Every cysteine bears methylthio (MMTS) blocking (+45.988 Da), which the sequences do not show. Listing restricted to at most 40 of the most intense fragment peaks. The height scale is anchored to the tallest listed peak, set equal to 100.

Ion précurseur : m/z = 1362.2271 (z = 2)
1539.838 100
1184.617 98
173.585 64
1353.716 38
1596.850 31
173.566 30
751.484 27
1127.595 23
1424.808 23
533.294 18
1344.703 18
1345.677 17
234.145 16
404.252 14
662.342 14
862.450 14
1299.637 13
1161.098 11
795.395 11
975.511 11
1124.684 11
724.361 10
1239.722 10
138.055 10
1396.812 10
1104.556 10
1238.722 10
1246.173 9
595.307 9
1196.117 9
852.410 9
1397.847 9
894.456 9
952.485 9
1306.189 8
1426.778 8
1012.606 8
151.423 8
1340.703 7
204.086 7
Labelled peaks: b13 at 1539.84, y12 at 1184.62, p-17^2 at 1353.72, b14 at 1596.85, b7 at 751.48, y11 at 1127.60, b12 at 1424.81, y5 at 533.29, y2 at 234.15, y4 at 404.25, y6 at 662.34, y8 at 862.45, y13 at 1299.64, b10 at 1124.68, b11 M+1 at 1239.72, a12 at 1396.81, b11 at 1238.72, int(PPASLE) at 595.31, b22^2 at 1196.12
Putative peptide: IPIGTLRPYLNWN(+0.98)GPPASLEEAVSK (very high, 99%)
Elemental formula: C125H195N31O37
Calculated mass: 2722.4330 Da
Share of listed intensity explained: 63%
Bond coverage: 12 of 24
Source protein: Lactotransferrin (Ltf, P08071)
Neutral mass: 2722.440 Da
Order not shown by the fragments: I1-R7, P8-L10, P15-A17, S18-L19, S24-K25

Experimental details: The sample material stems from Mus musculus. Recorded for this sample: material: lacrimal gland; strain: NOR/LtJ (NOD-derived); health: Sjögren's disease model (dry eye); time: 38 weeks of age; extract: urea lysate, S-Trap tryptic digest. The protease used was trypsin. These are HCD spectra acquired on Orbitrap Fusion ETD.